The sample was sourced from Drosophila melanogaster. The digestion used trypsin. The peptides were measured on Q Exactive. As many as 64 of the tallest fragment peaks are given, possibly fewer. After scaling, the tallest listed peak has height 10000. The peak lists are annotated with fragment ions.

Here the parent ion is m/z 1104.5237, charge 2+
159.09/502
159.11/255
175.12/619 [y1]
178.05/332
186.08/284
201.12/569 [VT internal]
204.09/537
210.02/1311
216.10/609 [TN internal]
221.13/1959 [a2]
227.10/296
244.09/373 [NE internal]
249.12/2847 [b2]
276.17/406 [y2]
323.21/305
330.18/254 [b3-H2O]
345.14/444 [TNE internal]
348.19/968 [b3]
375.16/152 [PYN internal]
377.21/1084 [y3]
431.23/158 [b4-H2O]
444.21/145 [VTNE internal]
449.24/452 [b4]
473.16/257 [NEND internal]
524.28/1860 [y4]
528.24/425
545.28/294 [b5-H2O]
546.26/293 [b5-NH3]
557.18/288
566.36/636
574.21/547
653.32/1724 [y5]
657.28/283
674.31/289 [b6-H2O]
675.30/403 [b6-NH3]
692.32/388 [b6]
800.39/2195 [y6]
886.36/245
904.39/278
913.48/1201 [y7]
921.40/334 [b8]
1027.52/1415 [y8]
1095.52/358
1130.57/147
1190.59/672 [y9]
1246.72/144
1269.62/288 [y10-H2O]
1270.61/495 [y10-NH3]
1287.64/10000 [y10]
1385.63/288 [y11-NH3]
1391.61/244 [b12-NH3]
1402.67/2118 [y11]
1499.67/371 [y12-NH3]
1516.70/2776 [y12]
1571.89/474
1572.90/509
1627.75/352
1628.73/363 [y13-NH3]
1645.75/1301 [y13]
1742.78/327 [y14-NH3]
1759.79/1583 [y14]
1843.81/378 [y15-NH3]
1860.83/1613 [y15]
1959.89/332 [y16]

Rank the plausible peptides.
TFVTNENDPYNLFEFTTR (confidence 90%)

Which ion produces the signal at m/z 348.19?
What appears at m/z 348.19 is b3, namely the first 3 residues (TFV), charge 1+.